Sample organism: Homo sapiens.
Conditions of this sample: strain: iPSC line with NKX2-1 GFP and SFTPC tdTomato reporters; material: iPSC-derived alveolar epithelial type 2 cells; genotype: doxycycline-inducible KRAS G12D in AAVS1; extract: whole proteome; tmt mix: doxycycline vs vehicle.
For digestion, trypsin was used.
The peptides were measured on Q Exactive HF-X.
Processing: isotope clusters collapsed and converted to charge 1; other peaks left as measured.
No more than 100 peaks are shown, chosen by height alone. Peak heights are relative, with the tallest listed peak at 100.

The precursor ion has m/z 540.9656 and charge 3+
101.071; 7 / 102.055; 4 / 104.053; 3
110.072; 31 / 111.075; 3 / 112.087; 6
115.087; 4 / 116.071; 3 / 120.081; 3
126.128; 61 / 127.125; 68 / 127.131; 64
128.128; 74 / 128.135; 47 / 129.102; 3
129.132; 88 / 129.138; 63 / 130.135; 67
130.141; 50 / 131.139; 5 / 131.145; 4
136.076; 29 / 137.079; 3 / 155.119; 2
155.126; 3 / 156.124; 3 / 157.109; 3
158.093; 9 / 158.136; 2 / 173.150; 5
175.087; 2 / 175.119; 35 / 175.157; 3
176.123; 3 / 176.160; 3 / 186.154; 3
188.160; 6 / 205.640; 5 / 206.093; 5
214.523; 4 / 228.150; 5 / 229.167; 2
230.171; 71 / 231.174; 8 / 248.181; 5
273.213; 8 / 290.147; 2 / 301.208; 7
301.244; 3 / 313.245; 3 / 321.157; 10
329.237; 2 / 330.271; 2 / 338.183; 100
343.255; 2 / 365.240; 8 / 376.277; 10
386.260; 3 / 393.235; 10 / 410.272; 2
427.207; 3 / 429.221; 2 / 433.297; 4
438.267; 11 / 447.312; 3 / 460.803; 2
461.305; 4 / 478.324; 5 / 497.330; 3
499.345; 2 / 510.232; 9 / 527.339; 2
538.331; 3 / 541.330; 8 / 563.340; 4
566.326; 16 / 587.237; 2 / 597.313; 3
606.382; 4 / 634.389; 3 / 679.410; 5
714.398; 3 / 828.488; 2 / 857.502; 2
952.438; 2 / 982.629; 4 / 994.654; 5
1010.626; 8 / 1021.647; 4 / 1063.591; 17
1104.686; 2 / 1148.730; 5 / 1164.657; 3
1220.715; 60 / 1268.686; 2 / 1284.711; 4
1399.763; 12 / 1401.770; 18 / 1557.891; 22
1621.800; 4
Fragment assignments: 104.053 Imm-M; 112.087 Imm-R-NH3; 126.128 reporter ion; 127.125 reporter ion; 127.131 reporter ion; 128.128 reporter ion; 128.135 reporter ion; 129.132 reporter ion; 129.138 reporter ion; 130.135 reporter ion; 130.141 reporter ion; 131.139 reporter ion; 131.145 reporter ion; 136.076 Imm-Y; 137.079 Imm-Y isotope; 157.109 y1-H2O; 158.093 y1-NH3; 175.119 y1; 176.123 y1 isotope; 230.171 tag ion; 231.174 tag ion isotope; 321.157 y2-NH3; 338.183 y2; 365.240 a1; 393.235 b1; 460.803 b4++; 478.324 a2; 563.340 b3; 1021.647 b5; 1104.686 b6-CH4SO; 1164.657 y8-CH4SO
Best match: [+229.1629]-YIGK[+229.1629]TM[+15.9949]DYR
Confidence in the match: secure, 99%
Formula: C67[13C]8H119N15[15N]2O20S; Calculated monoisotopic mass: 1619.8747 Da; Mass error: +0.2 ppm; Explained intensity: 68%; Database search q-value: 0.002; Protein match: Large ribosomal subunit protein uL24m (MRPL24, Q96A35); Position in protein: 97-105; Organism: Homo sapiens; Order not fixed by the main ion series: I2-G3, M6-D7